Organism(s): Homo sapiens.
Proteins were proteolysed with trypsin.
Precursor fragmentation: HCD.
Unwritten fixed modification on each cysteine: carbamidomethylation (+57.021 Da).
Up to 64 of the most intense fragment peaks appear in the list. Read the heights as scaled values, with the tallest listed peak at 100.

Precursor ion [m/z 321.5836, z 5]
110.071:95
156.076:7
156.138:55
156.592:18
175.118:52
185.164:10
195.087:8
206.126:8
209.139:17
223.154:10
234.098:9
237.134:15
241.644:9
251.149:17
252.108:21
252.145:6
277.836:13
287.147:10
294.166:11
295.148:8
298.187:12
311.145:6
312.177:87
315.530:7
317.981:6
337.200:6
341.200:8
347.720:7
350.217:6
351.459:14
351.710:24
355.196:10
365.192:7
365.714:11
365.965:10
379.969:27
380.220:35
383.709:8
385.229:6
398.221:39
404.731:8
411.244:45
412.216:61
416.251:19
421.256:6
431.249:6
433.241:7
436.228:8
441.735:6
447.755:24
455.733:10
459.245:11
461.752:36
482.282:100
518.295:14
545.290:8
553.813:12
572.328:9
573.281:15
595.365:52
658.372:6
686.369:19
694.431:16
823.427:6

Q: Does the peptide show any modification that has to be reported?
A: No, there is none to report.

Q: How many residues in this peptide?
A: Residue count: 15.

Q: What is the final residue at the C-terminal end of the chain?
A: Arginine (R)

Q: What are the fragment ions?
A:
110.071: immonium H
156.592: y2^2
175.118: y1
195.087: int. GH
206.126: y3^2
209.139: int. HV-CO
223.154: int. HI-CO
237.134: int. HV
241.644: y4^2
251.149: int. HI
252.108: int. GGH
277.836: y7^3
294.166: y2-H2O
295.148: y2-NH3
298.187: y5^2
312.177: y2
315.530: y8^3
317.981: p-H2O^5
347.720: y6^2
350.217: int. LHV
365.192: int. GGHI
411.244: y3
416.251: y7^2
421.256: int. HVLA
455.733: b9^2
459.245: int. HIAH
482.282: y4
595.365: y5
694.431: y6

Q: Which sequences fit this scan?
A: SGGHIAHLHVLAVHR, 0.99

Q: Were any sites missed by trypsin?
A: Count: 0.

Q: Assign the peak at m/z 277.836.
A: m/z 277.836, ion y7^3, the last 7 residues (HVLAVHR), charge 3+.

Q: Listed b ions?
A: b9.

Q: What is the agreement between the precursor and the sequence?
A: The expected m/z is 321.5844, making the error -2.4 ppm.